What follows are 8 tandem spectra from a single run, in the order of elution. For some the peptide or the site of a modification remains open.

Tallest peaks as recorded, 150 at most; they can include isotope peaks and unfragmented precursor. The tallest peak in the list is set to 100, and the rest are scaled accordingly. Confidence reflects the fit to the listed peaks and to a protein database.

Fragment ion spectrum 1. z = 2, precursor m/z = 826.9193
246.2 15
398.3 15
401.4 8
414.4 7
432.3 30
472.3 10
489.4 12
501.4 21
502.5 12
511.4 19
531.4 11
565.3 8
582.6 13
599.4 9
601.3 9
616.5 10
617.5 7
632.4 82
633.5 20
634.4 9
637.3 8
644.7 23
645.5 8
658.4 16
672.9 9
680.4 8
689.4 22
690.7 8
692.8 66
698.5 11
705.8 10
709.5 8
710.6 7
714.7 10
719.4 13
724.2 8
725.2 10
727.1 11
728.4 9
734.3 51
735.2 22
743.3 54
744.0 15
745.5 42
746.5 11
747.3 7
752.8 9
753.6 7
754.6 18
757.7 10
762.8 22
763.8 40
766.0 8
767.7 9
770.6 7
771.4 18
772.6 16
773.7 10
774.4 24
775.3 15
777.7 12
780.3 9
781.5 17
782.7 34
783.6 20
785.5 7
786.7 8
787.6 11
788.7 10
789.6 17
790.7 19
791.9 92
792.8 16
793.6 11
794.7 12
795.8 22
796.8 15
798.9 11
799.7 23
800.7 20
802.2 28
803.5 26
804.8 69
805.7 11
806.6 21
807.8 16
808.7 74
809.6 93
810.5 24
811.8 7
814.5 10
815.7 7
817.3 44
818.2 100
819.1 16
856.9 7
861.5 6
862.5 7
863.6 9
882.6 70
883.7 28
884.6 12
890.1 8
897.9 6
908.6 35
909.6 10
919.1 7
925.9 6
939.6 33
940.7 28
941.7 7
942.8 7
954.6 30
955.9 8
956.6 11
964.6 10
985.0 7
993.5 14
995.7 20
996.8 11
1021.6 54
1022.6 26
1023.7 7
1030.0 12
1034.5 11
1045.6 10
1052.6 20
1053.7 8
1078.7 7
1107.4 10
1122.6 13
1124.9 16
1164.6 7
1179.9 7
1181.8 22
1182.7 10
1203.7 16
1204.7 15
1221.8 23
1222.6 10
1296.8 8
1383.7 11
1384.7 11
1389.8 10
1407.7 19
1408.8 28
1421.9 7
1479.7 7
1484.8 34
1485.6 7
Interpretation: APTSD(cam)EIHITVGEAR
Estimated confidence: toss-up
Other contenders: APTSDE(cam)IHITVGEAR [long shot]; APTSDEIH(cam)ITVGEAR [long shot]
Annotation for the leading candidate:
* 246.2 = y2
* 414.4 = y4-H2O
* 432.3 = y4
* 501.4 = a5
* 511.4 = b5-H2O
* 531.4 = y5
* 632.4 = y6
* 633.5 = y6 M+1
* 658.4 = b6
* 692.8 = y12²⁺
* 743.3 = y13²⁺
* 745.5 = y7
* 746.5 = y7 M+1
* 771.4 = b7
* 818.2 = precursor-H2O²⁺
* 882.6 = y8
* 883.7 = y8 M+1
* 908.6 = b8
* 909.6 = b8 M+1
* 995.7 = y9
* 996.8 = y9 M+1
* 1021.6 = b9
* 1022.6 = b9 M+1
* 1122.6 = b10
* 1203.7 = b11-H2O
* 1204.7 = b11-H2O M+1
* 1221.8 = b11
* 1222.6 = b11 M+1
* 1296.8 = y11
* 1383.7 = y12
* 1384.7 = y12 M+1
* 1389.8 = b13-H2O
* 1407.7 = b13
* 1484.8 = y13

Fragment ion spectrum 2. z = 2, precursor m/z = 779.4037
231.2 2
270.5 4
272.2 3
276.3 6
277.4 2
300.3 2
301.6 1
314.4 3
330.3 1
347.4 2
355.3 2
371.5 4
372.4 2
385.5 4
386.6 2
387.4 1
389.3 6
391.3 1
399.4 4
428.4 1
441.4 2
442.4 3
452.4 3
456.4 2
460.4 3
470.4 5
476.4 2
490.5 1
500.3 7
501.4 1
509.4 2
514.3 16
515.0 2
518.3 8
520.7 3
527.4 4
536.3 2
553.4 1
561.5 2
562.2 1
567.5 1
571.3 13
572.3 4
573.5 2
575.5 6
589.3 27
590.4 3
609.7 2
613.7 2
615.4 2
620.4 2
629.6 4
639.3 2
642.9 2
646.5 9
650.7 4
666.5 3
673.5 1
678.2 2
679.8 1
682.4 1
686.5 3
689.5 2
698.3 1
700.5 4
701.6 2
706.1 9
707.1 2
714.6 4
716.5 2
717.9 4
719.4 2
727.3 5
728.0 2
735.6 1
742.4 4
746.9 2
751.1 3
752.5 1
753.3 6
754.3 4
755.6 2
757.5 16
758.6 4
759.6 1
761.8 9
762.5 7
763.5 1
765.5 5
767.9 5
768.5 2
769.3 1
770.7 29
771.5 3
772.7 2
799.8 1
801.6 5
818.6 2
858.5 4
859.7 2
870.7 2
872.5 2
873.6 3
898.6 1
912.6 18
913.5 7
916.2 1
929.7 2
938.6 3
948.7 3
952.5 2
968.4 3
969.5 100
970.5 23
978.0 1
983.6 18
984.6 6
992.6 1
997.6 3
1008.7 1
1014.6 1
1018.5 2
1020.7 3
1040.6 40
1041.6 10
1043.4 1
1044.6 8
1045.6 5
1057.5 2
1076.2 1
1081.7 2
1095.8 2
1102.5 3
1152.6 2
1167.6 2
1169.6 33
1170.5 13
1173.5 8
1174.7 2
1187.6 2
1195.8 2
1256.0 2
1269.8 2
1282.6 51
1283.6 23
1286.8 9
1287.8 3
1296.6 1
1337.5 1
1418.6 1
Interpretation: not identified

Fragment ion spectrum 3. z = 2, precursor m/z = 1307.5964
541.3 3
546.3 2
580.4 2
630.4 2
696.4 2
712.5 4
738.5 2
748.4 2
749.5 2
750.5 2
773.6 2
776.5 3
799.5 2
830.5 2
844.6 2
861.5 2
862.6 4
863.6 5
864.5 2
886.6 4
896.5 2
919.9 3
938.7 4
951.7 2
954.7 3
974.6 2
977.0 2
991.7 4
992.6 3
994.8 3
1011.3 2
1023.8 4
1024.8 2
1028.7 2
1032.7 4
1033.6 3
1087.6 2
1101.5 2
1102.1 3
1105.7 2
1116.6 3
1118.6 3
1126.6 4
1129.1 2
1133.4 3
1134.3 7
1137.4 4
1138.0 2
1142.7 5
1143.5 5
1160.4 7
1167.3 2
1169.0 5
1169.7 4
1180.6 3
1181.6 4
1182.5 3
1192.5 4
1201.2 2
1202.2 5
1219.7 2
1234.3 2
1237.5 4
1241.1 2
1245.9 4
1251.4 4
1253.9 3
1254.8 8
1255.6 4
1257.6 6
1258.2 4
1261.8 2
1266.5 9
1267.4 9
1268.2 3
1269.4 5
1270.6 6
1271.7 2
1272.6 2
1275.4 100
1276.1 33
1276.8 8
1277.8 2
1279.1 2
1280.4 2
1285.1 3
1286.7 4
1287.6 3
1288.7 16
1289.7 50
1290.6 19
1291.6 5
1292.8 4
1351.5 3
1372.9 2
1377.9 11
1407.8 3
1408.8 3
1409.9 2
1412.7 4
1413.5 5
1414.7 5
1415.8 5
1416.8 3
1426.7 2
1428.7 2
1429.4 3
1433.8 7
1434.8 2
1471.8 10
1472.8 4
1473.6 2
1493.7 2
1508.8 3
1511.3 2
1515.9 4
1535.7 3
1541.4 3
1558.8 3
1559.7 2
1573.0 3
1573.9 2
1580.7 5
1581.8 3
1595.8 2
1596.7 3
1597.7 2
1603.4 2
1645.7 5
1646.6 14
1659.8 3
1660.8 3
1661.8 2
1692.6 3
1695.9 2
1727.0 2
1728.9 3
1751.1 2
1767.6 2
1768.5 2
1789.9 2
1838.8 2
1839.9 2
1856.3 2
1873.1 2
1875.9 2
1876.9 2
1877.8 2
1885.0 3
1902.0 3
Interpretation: LYAGYGLSESTGPHFM(ox)SSPYNYR isolated at M+1
Estimated confidence: very likely
Other contenders: none in contention
Modifications: oxidation on M16; Explained intensity: 14%; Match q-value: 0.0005; Order not shown by the fragments: L1-L7, S8-E9, S10-T11, P13-H14, P19-R23
Annotation:
* 712.5 = y5
* 738.5 = b7
* 799.5 = y6
* 886.6 = y7
* 954.7 = b9
* 1142.7 = b11
* 1143.5 = b11 M+1
* 1180.6 = y9
* 1181.6 = b12-H2O
* 1182.5 = b12-H2O M+1
* 1414.7 = y11
* 1415.8 = b14-H2O
* 1416.8 = b14-H2O M+1
* 1433.8 = b14
* 1434.8 = b14 M+1
* 1471.8 = y12
* 1472.8 = y12 M+1
* 1580.7 = b15
* 1581.8 = b15 M+1
* 1659.8 = y14
* 1660.8 = y14 M+1
* 1875.9 = y16
* 1876.9 = y16 M+1
* 1902.0 = b18

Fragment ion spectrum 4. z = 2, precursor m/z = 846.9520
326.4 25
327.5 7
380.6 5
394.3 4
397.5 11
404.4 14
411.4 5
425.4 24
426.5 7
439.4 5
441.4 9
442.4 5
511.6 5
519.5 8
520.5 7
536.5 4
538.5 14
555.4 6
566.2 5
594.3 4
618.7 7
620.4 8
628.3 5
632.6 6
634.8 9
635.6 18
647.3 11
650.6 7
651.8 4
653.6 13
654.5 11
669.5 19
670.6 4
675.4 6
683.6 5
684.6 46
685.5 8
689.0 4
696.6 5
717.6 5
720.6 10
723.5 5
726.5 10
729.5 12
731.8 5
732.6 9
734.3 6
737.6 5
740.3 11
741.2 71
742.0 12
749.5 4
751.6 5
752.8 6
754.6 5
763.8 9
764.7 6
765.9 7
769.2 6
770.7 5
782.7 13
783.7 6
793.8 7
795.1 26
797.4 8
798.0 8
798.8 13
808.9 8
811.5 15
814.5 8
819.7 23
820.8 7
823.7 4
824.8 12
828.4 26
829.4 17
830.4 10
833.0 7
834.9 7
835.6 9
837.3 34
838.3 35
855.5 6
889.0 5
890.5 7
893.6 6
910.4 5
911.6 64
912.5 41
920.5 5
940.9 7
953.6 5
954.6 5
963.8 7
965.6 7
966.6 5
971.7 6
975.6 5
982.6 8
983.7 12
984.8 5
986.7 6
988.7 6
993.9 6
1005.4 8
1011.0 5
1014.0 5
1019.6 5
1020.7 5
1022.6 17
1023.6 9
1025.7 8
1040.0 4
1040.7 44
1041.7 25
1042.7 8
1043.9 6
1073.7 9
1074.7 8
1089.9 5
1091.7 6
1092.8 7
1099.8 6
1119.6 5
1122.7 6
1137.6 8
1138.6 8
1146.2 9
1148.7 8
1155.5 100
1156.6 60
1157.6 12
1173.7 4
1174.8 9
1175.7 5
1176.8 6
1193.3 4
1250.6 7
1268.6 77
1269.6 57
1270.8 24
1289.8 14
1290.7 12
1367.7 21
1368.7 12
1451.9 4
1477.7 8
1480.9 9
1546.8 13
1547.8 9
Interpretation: VLLVIDEPH(cam)TDWAK
Estimated confidence: very likely
Other contenders: none in contention
Modifications: carbamidomethylation on H9; Explained intensity: 53%; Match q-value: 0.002; Order not shown by the fragments: V1-L2, W12-A13
Annotation:
* 326.4 = b3
* 397.5 = a4
* 404.4 = y3
* 425.4 = b4
* 426.5 = b4 M+1
* 519.5 = y4
* 538.5 = b5
* 620.4 = y5
* 634.8 = y10²⁺
* 635.6 = b6-H2O
* 653.6 = b6
* 684.6 = y11²⁺
* 741.2 = y12²⁺
* 782.7 = b7
* 783.7 = b7 M+1
* 814.5 = y6
* 838.3 = precursor-H2O²⁺
* 893.6 = y7-H2O
* 911.6 = y7
* 912.5 = y7 M+1
* 1022.6 = y8-H2O
* 1023.6 = y8-H2O M+1
* 1040.7 = y8
* 1041.7 = y8 M+1
* 1073.7 = b9
* 1137.6 = y9-H2O
* 1138.6 = y9-NH3
* 1155.5 = y9
* 1156.6 = y9 M+1
* 1174.8 = b10
* 1175.7 = b10 M+1
* 1250.6 = y10-H2O
* 1268.6 = y10
* 1269.6 = y10 M+1
* 1289.8 = b11
* 1290.7 = b11 M+1
* 1367.7 = y11
* 1368.7 = y11 M+1
* 1480.9 = y12
* 1546.8 = b13
* 1547.8 = b13 M+1

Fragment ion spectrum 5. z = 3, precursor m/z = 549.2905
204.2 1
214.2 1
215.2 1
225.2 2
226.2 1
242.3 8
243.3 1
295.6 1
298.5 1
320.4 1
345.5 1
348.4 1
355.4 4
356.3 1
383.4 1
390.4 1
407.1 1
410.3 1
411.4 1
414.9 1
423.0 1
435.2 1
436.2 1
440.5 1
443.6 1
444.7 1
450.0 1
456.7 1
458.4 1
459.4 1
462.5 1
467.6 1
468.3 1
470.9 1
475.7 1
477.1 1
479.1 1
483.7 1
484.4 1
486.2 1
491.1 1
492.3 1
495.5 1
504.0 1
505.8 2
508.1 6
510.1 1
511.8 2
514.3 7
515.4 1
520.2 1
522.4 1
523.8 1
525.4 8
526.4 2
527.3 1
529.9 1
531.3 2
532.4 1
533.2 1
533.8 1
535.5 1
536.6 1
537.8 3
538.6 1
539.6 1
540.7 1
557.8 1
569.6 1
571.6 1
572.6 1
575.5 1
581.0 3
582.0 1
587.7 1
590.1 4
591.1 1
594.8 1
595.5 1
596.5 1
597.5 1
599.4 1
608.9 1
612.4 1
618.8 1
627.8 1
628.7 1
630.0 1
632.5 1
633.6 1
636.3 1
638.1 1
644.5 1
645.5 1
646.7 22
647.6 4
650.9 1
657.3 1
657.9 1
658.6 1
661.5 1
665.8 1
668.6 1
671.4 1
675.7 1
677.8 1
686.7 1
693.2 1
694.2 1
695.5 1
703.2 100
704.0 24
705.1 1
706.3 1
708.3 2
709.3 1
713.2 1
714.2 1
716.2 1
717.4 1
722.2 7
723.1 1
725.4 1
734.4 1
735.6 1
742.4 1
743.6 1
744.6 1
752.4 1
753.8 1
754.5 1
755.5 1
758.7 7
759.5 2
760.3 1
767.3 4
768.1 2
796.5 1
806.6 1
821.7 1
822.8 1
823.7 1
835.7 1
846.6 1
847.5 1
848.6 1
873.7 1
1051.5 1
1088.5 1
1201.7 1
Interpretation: LQLLEPFDKWD(cam)GK
Estimated confidence: long shot
Other contenders: LQLLEPFD(cam)KWDGK [long shot]; LQLLEPFDK(cam)WDGK [long shot]
Annotation for the leading candidate:
* 225.2 = b2-NH3
* 242.3 = b2
* 355.4 = b3
* 356.3 = b3 M+1
* 525.4 = y8²⁺
* 581.0 = y9-H2O²⁺
* 590.1 = y9²⁺
* 646.7 = y10²⁺
* 703.2 = y11²⁺
* 722.2 = b11²⁺
* 767.3 = y12²⁺

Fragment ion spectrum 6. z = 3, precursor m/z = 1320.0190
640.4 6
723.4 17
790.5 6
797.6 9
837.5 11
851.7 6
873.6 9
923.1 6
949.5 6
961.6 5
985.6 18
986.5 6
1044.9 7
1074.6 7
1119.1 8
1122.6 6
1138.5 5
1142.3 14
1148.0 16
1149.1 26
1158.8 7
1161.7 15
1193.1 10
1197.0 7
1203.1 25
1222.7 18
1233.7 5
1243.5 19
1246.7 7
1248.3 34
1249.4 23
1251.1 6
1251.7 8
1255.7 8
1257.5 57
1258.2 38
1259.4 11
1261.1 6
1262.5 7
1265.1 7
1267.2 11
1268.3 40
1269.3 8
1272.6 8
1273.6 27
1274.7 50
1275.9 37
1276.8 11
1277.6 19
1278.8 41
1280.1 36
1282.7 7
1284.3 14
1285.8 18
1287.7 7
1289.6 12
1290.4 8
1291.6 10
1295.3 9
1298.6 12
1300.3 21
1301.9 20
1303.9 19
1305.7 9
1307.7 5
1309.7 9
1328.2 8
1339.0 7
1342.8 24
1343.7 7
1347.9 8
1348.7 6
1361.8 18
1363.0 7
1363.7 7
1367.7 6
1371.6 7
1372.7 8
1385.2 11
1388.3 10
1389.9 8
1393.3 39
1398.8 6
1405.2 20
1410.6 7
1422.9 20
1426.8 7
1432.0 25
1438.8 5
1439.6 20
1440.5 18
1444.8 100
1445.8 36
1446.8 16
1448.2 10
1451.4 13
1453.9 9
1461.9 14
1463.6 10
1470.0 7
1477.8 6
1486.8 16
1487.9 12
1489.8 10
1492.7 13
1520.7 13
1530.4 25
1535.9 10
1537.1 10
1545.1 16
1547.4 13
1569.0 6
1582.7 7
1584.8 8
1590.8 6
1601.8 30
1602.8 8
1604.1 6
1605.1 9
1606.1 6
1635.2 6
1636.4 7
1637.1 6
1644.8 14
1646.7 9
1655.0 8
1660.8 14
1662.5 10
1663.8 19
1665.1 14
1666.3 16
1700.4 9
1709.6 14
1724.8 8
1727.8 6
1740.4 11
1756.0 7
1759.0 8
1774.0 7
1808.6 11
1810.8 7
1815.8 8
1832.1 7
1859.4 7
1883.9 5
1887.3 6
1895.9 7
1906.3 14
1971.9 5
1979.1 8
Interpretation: VVETIQAQLLSTHDQPSAQHLSEPPPPAPGLSWGAGLK isolated at M+1
Estimated confidence: toss-up
Other contenders: VVETIQAQ(deam)LLSTHDQPSAQHLSEPPPPAPGLSWGAGLK [long shot]; VVETIQAQLLSTHDQPSAQ(deam)HLSEPPPPAPGLSWGAGLK [long shot]
Annotation for the leading candidate:
* 985.6 = y10
* 986.5 = y10 M+1
* 1148.0 = y23²⁺
* 1149.1 = b21²⁺
* 1248.3 = b23-H2O²⁺
* 1257.5 = b23²⁺
* 1305.7 = b24²⁺
* 1347.9 = y14
* 1348.7 = y14 M+1
* 1388.3 = y27²⁺
* 1426.8 = y15-H2O
* 1432.0 = y28²⁺
* 1444.8 = y15
* 1445.8 = y15 M+1
* 1451.4 = b27²⁺
* 1486.8 = b28²⁺
* 1535.9 = b14
* 1545.1 = y30²⁺
* 1644.8 = y32²⁺
* 1655.0 = b32-H2O²⁺
* 1660.8 = y17
* 1663.8 = b15 or b32²⁺
* 1774.0 = y18
* 1906.3 = b37²⁺

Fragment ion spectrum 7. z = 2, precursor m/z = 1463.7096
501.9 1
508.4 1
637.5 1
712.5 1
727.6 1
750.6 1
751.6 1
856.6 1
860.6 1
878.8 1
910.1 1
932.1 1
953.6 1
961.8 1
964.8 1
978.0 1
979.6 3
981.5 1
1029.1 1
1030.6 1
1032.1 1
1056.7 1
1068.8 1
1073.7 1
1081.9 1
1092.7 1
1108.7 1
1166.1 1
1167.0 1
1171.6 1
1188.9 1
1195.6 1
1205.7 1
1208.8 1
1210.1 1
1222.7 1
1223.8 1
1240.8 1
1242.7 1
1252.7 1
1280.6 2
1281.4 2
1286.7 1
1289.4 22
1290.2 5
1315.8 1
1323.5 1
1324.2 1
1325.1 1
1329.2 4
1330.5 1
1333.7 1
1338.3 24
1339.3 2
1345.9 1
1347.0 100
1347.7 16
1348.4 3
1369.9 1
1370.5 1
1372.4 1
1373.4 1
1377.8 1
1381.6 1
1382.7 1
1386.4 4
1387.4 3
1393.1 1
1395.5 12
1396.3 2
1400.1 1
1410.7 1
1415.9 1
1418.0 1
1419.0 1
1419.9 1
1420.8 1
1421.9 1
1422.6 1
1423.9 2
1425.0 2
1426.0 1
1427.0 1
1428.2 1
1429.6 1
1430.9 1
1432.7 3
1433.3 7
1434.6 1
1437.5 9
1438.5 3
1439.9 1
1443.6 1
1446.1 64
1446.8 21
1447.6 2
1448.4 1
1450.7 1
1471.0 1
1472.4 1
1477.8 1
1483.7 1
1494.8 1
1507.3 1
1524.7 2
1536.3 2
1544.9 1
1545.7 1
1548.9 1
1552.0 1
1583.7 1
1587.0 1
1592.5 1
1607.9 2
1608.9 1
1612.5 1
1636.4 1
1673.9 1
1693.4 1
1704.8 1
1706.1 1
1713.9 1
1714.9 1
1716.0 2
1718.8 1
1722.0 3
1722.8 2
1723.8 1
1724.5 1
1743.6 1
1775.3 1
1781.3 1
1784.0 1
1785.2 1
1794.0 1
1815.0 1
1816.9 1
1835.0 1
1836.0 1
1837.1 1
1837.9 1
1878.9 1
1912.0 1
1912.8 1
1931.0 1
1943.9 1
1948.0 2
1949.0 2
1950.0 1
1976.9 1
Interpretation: HPN(deam)GTQETILLNHTFNETQIEWFR
Estimated confidence: likely
Other contenders: none in contention
Annotation:
* 1289.4 = y21²⁺
* 1347.0 = y22²⁺
* 1386.4 = y23-H2O²⁺
* 1395.5 = y23²⁺
* 1607.9 = y12
* 1608.9 = y12 M+1
* 1722.0 = y13
* 1722.8 = y13 M+1

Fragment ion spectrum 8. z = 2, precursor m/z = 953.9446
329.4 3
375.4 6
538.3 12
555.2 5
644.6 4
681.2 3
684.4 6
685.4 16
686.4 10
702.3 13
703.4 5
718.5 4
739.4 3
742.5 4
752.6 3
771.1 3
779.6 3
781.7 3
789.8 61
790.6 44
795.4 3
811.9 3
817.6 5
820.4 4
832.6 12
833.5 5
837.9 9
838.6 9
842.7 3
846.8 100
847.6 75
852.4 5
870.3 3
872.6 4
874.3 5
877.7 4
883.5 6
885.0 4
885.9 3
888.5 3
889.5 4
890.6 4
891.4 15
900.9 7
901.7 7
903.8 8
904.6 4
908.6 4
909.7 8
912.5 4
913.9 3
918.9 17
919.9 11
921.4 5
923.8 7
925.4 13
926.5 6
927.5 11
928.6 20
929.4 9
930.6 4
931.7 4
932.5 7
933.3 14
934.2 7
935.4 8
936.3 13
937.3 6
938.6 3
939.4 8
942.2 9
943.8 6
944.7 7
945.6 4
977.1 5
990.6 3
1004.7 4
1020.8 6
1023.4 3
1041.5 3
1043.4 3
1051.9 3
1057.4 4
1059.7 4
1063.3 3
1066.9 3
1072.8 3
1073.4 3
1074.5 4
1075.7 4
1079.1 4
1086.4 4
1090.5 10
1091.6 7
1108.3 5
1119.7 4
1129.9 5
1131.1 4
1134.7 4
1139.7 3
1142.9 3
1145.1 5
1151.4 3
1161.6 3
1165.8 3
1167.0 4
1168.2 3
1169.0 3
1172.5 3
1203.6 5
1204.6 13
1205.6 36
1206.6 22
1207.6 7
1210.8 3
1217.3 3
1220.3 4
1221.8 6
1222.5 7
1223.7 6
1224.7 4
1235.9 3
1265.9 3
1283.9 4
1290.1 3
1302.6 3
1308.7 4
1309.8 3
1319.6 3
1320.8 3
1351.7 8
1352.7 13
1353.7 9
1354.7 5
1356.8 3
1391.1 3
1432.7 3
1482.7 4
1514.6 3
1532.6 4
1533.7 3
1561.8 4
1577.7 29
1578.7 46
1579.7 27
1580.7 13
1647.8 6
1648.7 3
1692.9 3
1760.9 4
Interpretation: TLNPEFN(deam)EEFFYDIK
Estimated confidence: very likely
Other contenders: none in contention
Modifications: deamidation on N7; Explained intensity: 40%; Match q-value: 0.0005; Order not shown by the fragments: T1-L2, P4-E5
Annotation:
* 375.4 = y3
* 538.3 = y4
* 555.2 = b5
* 684.4 = b6-H2O
* 685.4 = y5
* 702.3 = b6
* 703.4 = b6 M+1
* 789.8 = y12²⁺
* 832.6 = y6
* 833.5 = y6 M+1
* 837.9 = y13-H2O²⁺
* 846.8 = y13²⁺
* 929.4 = b8-NH3
* 1057.4 = b9-H2O
* 1090.5 = y8
* 1091.6 = y8 M+1
* 1204.6 = b10-H2O
* 1205.6 = y9
* 1206.6 = y9 M+1
* 1222.5 = b10
* 1223.7 = b10 M+1
* 1351.7 = b11-H2O
* 1352.7 = y10
* 1353.7 = y10 M+1
* 1514.6 = b12-H2O
* 1532.6 = b12
* 1533.7 = b12 M+1
* 1578.7 = y12
* 1579.7 = y12 M+1
* 1647.8 = b13
* 1648.7 = b13 M+1
* 1760.9 = b14

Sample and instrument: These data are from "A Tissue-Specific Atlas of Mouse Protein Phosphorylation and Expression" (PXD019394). Origin (species): Mus musculus. Experimental condition: run type: fraction series; material: brain; extract: whole proteome, in-gel tryptic digest; fraction: 6. Peptides were generated by digestion with trypsin. Recorded with CID fragmentation (instrument: LTQ Orbitrap). The fragment scans are low resolution (about ±0.5 m/z).